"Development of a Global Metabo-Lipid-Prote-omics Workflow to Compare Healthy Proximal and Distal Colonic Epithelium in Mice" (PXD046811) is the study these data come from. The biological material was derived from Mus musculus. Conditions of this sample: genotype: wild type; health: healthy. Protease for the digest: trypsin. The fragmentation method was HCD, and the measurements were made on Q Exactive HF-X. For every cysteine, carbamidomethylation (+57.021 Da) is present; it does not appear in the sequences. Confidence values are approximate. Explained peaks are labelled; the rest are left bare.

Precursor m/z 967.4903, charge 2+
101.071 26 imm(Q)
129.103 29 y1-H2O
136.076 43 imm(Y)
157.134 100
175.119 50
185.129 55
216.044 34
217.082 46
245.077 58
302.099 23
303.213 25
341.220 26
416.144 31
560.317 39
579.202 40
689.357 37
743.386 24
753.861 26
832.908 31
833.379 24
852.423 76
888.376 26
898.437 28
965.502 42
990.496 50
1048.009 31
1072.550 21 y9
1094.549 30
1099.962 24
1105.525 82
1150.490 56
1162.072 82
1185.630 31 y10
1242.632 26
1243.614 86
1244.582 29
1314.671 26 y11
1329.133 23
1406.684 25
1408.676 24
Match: TYQNLEIELQSHLSMK
Confidence: uncertain
Lower-ranked matches: n/a
Probably mixed in: DEGNYLDDALMKQDAQELYEAGEKR (3+), giving 175.119 [y1]; 245.077 [b2]; 302.099 [b3]; 303.213 [y2]; 416.144 [b4]; 560.317 [y5]; 579.202 [b5]; 689.357 [y6]; 852.423 [y7]; 965.502 [y8]; 1094.549 [y9]; 1408.676 [y12]